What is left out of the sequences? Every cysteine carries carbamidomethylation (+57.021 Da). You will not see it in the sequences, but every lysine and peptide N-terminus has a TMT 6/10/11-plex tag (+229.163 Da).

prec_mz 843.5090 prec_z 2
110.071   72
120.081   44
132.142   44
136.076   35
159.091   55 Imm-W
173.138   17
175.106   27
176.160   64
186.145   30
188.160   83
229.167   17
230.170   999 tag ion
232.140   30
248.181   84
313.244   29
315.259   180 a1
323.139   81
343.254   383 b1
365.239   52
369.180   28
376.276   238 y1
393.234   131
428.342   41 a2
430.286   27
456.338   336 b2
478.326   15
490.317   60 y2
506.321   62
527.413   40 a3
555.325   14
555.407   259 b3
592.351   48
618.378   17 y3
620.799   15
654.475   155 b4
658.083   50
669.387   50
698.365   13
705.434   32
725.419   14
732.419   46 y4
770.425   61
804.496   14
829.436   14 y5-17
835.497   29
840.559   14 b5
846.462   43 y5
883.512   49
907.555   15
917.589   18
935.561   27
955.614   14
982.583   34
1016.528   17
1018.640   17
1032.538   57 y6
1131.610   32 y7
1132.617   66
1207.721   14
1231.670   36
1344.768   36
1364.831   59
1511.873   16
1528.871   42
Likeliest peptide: LLVVWNNQNK
Estimated confidence: 0.99
PTMs: only the fixed ones
Calculated monoisotopic mass: 1685.0030 Da
Precursor error: +0.3 ppm
Explained intensity: 63%
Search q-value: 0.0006
Taxon: Homo sapiens
Order taken from the database: none

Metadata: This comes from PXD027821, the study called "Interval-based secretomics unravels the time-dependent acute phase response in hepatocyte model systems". The material is from Homo sapiens. Sample conditions: material: secretome (cell culture supernatant). The sample was digested using trypsin. The instrument in this experiment was Q Exactive.